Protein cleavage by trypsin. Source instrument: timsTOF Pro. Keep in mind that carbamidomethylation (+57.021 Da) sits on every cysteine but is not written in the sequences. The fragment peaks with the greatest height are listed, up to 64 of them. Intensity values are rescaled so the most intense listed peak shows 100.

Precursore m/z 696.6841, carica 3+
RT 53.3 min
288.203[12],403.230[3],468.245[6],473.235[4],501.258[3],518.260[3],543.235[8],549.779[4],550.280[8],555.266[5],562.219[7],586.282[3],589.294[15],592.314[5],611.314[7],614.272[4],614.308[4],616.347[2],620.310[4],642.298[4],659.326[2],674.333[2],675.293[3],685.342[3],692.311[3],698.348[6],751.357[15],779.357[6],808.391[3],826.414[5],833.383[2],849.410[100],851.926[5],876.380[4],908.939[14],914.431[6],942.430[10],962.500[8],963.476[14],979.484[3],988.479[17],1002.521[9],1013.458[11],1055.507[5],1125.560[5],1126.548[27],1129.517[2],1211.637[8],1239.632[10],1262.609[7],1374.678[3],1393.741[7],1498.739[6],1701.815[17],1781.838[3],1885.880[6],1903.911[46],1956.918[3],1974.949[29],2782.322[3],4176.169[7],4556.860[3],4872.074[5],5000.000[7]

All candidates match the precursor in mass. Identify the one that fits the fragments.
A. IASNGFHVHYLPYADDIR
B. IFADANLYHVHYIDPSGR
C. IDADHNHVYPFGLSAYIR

Choose A, IASNGFHVHYLPYADDIR.

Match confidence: 90%
Runners-up: LASNGFHVHYLPYADDIR (10%)
Marked peaks, taking the likeliest candidate:
mz,ion
288.203,y2
403.230,y3
473.235,b9-H2O++
518.260,y4
555.266,b10-NH3++
562.219,int. PYADD
589.294,y5
611.314,b11-H2O++
620.310,b11++
826.414,b8
849.410,y7
851.926,y14++
908.939,y15++
962.500,y8
963.476,b9
1125.560,y9
1126.548,b10
1211.637,a11
1239.632,b11
1262.609,y10
1498.739,y12
1885.880,y16-H2O
1903.911,y16
1956.918,y17-H2O
1974.949,y17